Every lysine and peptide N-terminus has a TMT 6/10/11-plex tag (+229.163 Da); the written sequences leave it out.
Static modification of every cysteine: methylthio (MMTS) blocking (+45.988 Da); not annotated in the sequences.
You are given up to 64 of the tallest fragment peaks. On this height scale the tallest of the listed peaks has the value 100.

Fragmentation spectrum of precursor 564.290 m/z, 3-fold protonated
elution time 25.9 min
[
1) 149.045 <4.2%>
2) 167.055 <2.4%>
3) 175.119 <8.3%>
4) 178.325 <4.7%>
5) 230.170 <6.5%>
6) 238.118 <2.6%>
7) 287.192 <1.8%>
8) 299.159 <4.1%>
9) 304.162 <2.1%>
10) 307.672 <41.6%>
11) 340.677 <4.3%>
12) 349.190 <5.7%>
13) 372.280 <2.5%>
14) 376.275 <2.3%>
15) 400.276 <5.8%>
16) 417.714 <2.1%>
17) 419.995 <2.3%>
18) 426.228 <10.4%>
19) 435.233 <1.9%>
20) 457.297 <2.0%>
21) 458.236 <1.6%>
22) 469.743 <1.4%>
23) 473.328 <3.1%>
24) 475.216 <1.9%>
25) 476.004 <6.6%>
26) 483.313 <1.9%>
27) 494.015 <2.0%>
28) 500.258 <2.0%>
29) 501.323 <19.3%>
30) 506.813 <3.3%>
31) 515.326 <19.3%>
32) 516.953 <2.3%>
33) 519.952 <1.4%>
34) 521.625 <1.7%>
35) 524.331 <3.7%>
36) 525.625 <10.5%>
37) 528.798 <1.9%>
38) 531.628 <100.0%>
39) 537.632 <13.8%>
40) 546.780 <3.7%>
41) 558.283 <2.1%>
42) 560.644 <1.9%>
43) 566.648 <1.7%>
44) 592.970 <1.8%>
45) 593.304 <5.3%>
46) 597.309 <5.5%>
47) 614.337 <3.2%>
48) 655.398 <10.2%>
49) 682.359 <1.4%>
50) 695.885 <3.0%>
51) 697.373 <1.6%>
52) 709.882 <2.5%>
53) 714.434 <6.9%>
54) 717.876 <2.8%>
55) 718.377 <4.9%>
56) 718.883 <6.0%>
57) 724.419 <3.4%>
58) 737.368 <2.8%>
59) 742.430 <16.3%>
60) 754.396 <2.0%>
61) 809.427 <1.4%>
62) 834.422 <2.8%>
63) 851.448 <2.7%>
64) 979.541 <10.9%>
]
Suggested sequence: GLTPGSPGT(+79.97)PGRER (prob. 99%)
Matched intensity: 69%
Bond coverage: 8 of 13
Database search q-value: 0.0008
Source protein: Alpha-protein kinase 3 (Alpk3, Q924C5)
Measured neutral mass: 1689.848 Da
Stretches of unproven order: P4-G5, P7-T9, P10-R12
Ion assignments: 175.119 (y1) | 230.170 (cleaved tag) | 287.192 (b1) | 299.159 (y5-NH3^2) | 304.162 (y2) | 307.672 (y5^2) | 349.190 (y6-H3PO4^2) | 372.280 (a2) | 400.276 (b2) | 426.228 (y8-H3PO4^2) | 469.743 (y9-H3PO4^2) | 473.328 (a3) | 475.216 (y8^2) | 483.313 (b3-H2O) | 500.258 (y4-NH3) | 501.323 (b3) | 531.628 (p-H3PO4^3) | 546.780 (y11-H3PO4^2) | 558.283 (p-H2O^3) | 597.309 (y5-NH3) | 614.337 (y5) | 655.398 (b5) | 697.373 (y6-H3PO4) | 709.882 (b13-H3PO4^2) | 714.434 (a6) | 724.419 (b6-H2O) | 742.430 (b6) | 754.396 (y7-H3PO4) | 851.448 (y8-H3PO4) | 979.541 (b9-H3PO4)

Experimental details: organism=Mus musculus. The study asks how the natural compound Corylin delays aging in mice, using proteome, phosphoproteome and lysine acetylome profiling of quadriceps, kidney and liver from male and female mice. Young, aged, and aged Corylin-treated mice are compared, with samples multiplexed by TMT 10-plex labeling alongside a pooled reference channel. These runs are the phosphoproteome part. Sample conditions: strain: C57BL/6J; material: quadriceps muscle; extract: TiO2 phosphopeptide enrichment (acetyl-lysine flow-through); sex: male; mixed groups: young, aged, aged + Corylin, pooled reference. Protease: trypsin. These spectra were measured on Orbitrap Fusion Lumos.